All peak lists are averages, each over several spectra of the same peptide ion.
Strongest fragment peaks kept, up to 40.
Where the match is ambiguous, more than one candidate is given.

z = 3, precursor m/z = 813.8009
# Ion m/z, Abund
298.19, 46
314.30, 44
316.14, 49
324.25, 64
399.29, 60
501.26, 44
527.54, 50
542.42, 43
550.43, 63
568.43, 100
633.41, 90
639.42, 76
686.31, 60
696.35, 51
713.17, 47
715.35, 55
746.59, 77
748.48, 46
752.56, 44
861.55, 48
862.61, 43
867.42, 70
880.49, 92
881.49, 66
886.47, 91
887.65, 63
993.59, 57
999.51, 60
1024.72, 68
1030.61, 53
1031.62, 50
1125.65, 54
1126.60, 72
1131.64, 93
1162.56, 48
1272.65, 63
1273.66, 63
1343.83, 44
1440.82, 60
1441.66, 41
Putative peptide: AIKPLIEDIPAFTYDLPL(+6)LYK (90%)
Modifications: a heavy SILAC label on L18
Formula: C113[13C]6H185N23O31
Calculated mass: 2438.3808 Da
Backbone bonds with an ion: 8 of 20
From protein: Uncharacterized protein YfdI (yfdI, P76507)
Location: 35-55
Peak labels:
542.42 → y4
639.42 → y5 +P
752.56 → y6 +L
867.42 → y7 +D
1030.61 → y8 +Y
1131.64 → y9 +T
880.49 → b8
993.59 → b9 +I
748.48 → b7-NH3
881.49 → b8 M+1

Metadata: The sample is from Escherichia coli. The technique used to fragment the peptides was HCD. Low-resolution MS/MS; allow 0.5 m/z on fragment masses.